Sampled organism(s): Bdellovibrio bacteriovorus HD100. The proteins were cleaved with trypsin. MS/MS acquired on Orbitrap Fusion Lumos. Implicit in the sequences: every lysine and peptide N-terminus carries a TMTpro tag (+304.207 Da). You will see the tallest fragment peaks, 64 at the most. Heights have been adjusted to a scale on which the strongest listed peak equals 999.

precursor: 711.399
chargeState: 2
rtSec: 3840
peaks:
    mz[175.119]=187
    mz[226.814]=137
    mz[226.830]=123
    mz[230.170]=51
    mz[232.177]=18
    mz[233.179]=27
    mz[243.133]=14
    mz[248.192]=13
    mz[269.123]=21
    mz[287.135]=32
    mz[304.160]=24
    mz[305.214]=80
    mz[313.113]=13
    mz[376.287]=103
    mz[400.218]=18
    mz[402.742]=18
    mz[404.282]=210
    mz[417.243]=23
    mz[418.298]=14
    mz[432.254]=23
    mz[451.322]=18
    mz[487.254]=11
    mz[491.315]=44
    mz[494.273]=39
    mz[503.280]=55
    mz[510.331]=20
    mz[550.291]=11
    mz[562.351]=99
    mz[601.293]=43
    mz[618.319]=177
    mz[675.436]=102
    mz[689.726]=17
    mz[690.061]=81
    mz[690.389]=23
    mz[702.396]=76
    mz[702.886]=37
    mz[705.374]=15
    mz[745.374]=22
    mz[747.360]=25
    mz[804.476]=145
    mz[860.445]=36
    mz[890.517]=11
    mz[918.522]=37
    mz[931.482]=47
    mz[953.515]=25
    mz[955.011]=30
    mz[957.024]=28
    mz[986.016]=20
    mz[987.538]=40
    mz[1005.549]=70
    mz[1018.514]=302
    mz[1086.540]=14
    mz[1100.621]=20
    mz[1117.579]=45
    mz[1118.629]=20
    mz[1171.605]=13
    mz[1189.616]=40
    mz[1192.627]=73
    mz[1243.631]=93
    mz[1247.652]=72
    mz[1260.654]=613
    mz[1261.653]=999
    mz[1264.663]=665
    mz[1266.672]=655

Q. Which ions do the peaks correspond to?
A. 175.12: y1, 304.16: y2, 417.24: y3, 618.32: y5, 747.36: y6, 860.45: y7, 931.48: y8, 1018.51: y9, 404.28: b1, 491.32: b2, 562.35: b3, 675.44: b4, 804.48: b5, 918.52: b6, 1005.55: b7, 1118.63: b8, 287.14: y2-NH3, 400.22: y3-NH3, 487.25: y4-NH3, 601.29: y5-NH3, 987.54: b7-H2O, 1100.62: b8-H2O, 376.29: a1, 702.40: p-H2O 2+, 702.89: p-NH3 2+, 305.21: whole tag

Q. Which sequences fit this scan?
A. VSALENSLER
Confidence: confident, 99%
Could also be: none

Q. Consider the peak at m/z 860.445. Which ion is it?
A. The peak at m/z 860.445 is y7: the last 7 residues (LENSLER), charge 1+.

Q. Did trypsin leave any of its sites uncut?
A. Missed cleavages: none.

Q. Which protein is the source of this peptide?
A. Cell wall-binding protein associated metalloendopeptidase (Bd0398, Q6MQR2), residues 80 to 89.